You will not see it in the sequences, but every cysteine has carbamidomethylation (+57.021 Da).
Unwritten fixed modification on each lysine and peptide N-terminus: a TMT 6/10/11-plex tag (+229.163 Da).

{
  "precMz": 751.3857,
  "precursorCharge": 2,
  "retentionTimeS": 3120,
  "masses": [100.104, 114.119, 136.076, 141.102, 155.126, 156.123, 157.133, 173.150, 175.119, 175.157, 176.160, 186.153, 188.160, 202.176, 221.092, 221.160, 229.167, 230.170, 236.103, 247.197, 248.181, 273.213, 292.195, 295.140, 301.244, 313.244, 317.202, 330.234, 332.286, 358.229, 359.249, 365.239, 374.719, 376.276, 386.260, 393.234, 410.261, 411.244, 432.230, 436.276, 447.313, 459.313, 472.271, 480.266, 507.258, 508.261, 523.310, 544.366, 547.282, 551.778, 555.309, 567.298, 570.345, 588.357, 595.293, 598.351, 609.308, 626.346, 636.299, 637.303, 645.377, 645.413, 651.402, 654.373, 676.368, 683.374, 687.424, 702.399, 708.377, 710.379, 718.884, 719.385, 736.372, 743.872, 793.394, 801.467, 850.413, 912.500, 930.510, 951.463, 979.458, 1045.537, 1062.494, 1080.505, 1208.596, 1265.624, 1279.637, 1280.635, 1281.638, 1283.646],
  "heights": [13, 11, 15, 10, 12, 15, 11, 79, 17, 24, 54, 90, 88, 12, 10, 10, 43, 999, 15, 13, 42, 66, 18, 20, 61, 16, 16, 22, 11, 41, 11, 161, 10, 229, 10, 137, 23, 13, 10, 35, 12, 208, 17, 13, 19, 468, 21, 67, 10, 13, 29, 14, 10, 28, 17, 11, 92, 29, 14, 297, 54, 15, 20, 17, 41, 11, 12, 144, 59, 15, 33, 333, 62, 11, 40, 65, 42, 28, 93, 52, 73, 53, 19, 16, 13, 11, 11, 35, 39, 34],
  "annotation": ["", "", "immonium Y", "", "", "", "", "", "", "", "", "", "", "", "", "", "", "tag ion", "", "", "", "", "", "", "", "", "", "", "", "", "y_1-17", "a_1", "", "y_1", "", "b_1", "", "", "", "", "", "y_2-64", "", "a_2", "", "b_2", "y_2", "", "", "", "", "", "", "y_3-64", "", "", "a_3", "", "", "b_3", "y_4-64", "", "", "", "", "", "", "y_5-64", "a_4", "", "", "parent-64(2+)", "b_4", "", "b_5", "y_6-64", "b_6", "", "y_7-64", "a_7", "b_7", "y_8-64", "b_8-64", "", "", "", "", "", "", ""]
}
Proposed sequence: YDEVGGEM[Oxidation]K
Reliability: 99%
Modifications: oxidation on M8 | Theoretical neutral mass: 1500.7536 Da | Share of listed intensity explained: 71% | Precursor neutral mass: 1500.757 Da

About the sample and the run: The origin of the sample is Emiliania huxleyi. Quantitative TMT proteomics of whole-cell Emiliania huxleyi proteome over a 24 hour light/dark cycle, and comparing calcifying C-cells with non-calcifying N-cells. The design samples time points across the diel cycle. Digest: trypsin. Acquisition details: instrument Q Exactive HF, fragmentation HCD.